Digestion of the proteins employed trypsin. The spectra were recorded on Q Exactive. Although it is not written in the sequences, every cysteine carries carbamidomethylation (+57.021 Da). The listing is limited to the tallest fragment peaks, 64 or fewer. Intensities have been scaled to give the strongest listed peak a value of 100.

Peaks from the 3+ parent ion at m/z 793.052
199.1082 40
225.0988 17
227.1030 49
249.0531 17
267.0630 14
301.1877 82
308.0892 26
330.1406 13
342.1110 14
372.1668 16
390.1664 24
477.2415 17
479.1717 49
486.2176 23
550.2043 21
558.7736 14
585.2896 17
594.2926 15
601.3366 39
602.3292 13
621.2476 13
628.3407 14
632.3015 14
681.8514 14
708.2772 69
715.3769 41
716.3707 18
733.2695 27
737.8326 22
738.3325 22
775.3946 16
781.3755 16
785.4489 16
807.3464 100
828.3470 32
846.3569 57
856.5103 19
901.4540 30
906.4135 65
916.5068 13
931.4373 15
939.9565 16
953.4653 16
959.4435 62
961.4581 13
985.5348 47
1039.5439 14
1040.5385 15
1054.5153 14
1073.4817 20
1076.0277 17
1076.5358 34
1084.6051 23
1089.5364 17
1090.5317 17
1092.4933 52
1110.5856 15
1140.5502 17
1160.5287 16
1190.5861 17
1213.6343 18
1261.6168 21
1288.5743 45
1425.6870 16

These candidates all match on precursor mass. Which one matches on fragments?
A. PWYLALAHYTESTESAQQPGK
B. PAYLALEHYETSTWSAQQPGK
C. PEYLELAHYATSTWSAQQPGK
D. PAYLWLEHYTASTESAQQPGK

C: PEYLELAHYATSTWSAQQPGK.

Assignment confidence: 99%
Annotated peaks:
| m/z | ion |
|---|---|
| 301.19 | y3 |
| 628.34 | y6 |
| 715.38 | y7 |
| 901.45 | y8 |
| 1089.54 | y10 |
| 1190.59 | y11 |
| 1261.62 | y12 |
| 781.38 | y14++ |
| 1076.03 | y19++ |
| 1140.55 | y20++ |
| 227.10 | b2 |
| 390.17 | b3 |
| 632.30 | b5 |
| 953.47 | b8 |
| 477.24 | b8++ |
| 558.77 | b9++ |
| 594.29 | b10++ |
| 585.29 | b10-H2O++ |
| 199.11 | a2 |
| 372.17 | AHY internal |
| 1076.54 | y19++ isotope |
| 1090.53 | y10 isotope |